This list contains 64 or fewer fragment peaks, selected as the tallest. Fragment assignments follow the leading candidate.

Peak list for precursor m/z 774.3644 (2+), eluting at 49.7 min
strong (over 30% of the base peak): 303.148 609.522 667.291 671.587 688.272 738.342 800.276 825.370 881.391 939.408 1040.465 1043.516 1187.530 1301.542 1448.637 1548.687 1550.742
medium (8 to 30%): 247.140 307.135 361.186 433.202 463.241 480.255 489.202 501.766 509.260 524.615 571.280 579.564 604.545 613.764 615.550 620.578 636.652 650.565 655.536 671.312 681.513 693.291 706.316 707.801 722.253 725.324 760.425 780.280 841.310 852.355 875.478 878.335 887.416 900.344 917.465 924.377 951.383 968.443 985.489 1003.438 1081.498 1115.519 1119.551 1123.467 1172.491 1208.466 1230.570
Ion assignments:
m/z 433.202: y4
m/z 738.342: y7
m/z 825.370: y8
m/z 939.408: y9
m/z 1040.465: y10
m/z 1187.530: y11
m/z 1448.637: y14
m/z 247.140: b2
m/z 361.186: b4
m/z 968.443: b10
m/z 1115.519: b11
m/z 613.764: y12-H2O²⁺
m/z 706.316: b7-NH3
Suggested sequence: VFGGFTNSASFNGDK
Reliability: 99%
PTMs: none
Precursor mass error: +5.8 ppm
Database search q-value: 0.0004
Measured neutral mass: 1546.714 Da

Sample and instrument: Digested with trypsin. MS used: timsTOF Pro.